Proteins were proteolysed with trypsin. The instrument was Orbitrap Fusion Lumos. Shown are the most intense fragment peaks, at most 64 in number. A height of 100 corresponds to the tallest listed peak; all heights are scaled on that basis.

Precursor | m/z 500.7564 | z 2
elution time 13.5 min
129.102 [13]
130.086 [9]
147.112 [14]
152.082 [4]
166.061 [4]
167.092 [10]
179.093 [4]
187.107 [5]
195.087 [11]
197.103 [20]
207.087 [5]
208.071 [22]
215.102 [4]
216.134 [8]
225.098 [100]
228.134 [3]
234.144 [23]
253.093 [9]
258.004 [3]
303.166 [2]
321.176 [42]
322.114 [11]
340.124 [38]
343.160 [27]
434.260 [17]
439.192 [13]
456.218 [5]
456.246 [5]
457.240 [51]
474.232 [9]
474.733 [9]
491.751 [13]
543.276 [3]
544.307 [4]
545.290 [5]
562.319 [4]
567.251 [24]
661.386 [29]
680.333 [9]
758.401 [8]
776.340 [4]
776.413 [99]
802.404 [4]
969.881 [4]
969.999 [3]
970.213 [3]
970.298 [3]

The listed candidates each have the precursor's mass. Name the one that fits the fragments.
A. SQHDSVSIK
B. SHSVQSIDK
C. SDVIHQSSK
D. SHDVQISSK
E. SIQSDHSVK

D, peptide SHDVQISSK. Ion matches (b and y): 2 for A, 4 for B, 5 for C, 13 for D and 2 for E.

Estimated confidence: 99%
Fragment matches: 225.098 [b2], 776.413 [y7], 457.240 [y8^2+], 321.176 [y3], 340.124 [b3], 661.386 [y6], 343.160 [int. DVQ], 567.251 [b5], 234.144 [y2], 197.103 [a2], 434.260 [y4], 147.112 [y1], 491.751 [parent-H2O^2+], 439.192 [b4], 129.102 [y1-H2O], 322.114 [b3-H2O], 680.333 [b6], 130.086 [y1-NH3], 253.093 [int. HD], 216.134 [y2-H2O], 758.401 [y7-H2O], 207.087 [b2-H2O], 187.107 [int. DV-CO], 456.246 [int. DVQI], 545.290 [y5-NH3], 562.319 [y5], 215.102 [int. DV], 544.307 [y5-H2O], 228.134 [int. VQ], 303.166 [y3-H2O]